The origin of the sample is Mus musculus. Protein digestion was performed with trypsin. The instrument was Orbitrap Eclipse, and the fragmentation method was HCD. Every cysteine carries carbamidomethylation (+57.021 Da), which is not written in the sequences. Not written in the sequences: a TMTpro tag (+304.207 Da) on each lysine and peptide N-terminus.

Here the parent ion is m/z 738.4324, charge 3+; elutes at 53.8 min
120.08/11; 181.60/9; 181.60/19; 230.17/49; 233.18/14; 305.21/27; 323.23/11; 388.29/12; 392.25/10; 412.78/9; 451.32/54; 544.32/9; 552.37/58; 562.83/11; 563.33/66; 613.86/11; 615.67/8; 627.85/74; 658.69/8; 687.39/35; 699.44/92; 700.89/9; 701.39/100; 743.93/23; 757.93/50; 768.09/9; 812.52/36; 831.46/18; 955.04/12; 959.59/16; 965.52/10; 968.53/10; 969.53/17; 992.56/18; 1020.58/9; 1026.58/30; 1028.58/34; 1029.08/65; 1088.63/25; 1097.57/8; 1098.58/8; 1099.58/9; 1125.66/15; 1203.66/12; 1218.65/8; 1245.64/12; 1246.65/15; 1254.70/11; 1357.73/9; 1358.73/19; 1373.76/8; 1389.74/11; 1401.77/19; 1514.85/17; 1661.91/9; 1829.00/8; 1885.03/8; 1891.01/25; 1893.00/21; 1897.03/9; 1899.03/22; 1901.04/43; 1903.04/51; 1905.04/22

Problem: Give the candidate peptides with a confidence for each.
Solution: SKWDEFIFTK
Probability correct: 99%

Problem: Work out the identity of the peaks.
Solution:
  120.08 Imm-F
  305.21 intact tag
  392.25 b1
  412.78 b2++
  451.32 y1
  552.37 y2
  563.33 b4++
  627.85 b5++
  699.44 y3
  701.39 b6++
  757.93 b7++
  812.52 y4
  831.46 b8++
  959.59 y5
  1088.63 y6
  1125.66 b4
  1203.66 y7
  1254.70 b5
  1373.76 a6
  1389.74 y8
  1401.77 b6
  1514.85 b7
  1661.91 b8